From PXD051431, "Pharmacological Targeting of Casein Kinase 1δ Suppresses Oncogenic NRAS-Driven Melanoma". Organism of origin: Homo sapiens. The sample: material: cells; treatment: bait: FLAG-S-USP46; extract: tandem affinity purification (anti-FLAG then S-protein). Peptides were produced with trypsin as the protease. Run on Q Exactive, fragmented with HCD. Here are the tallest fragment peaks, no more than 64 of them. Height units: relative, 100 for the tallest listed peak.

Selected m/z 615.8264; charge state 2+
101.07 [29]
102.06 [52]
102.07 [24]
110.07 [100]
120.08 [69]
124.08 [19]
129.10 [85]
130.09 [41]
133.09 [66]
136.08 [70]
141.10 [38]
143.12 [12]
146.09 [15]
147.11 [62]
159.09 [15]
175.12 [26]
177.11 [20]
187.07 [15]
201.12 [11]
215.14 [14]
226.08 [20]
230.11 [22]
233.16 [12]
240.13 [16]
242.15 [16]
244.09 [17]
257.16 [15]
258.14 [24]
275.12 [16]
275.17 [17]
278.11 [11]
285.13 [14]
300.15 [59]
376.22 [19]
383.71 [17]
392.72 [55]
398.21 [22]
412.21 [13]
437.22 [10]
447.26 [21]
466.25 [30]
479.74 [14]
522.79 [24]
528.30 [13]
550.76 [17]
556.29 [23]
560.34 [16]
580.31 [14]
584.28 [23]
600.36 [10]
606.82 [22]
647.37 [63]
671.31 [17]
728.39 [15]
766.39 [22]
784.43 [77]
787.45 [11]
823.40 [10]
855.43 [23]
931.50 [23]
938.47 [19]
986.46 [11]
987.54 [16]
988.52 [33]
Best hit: ADLFHSIATQK
Estimated confidence: 99%
PTMs: none; Chemical formula: C55H87N15O17; Calculated mass: 1229.6404 Da; Bonds covered: 10 of 10; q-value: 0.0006; Precursor neutral mass: 1229.638 Da; Specificity: one end was not made by the enzyme; Residues whose order the peaks leave open: none
Peak identities: 101.07 immonium Q, 110.07 immonium H, 120.08 immonium F, 129.10 y1-H2O, 130.09 y1-NH3, 147.11 y1, 187.07 b2, 201.12 internal SI, 230.11 internal TQ, 257.16 y2-H2O, 258.14 y2-NH3, 275.17 y2, 285.13 internal FH, 300.15 b3, 376.22 y3, 383.71 y7-H2O++, 392.72 y7++, 447.26 y4, 466.25 y8++, 522.79 y9++, 556.29 a5, 560.34 y5, 580.31 y10++, 584.28 b5, 606.82 p-H2O++, 647.37 y6, 671.31 b6, 766.39 b7-H2O, 784.43 y7, 855.43 b8, 931.50 y8, 938.47 b9-H2O